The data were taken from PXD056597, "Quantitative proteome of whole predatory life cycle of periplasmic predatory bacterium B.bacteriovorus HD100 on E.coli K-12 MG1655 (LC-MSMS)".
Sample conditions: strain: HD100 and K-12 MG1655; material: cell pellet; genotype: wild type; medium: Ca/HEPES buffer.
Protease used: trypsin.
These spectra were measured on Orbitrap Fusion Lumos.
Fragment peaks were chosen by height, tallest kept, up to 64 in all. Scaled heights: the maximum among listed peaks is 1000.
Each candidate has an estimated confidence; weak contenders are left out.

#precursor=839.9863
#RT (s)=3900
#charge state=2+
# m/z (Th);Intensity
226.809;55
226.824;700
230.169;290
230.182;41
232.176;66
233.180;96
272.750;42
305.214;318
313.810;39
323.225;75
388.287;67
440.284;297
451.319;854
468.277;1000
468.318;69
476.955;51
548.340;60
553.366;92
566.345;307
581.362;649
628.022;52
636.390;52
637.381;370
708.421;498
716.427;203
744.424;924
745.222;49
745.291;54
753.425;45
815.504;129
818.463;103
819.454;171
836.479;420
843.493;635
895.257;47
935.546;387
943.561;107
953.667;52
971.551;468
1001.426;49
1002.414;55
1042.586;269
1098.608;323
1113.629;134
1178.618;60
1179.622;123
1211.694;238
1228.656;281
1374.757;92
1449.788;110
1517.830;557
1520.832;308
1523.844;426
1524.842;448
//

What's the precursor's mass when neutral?
M = (m/z − 1.00728) × 2 = 1677.958 Da.

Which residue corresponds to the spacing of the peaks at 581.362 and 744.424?
For a gap of 163.062, the match is tyrosine (Y), with residue mass 163.063.

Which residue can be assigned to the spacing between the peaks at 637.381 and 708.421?
The difference is 71.040, which corresponds to alanine (A), residue mass 71.037.

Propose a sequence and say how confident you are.
1. [TMTpro]-YLYVQAADK[TMTpro] (prob. 99%)

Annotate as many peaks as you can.
y1: 451.32
y2: 566.35
y3: 637.38
y4: 708.42
y5: 836.48
y6: 935.55
y7: 1098.61
y8: 1211.69
b1: 468.28
b2: 581.36
b3: 744.42
b4: 843.49
b5: 971.55
b6: 1042.59
b7: 1113.63
b8: 1228.66
y2-H2O: 548.34
y5-H2O: 818.46
y5-NH3: 819.45
a1: 440.28
a2: 553.37
a3: 716.43
a5: 943.56
tag ion: 305.21

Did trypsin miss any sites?
Zero.

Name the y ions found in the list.
y1, y2, y3, y4, y5, y6, y7 and y8.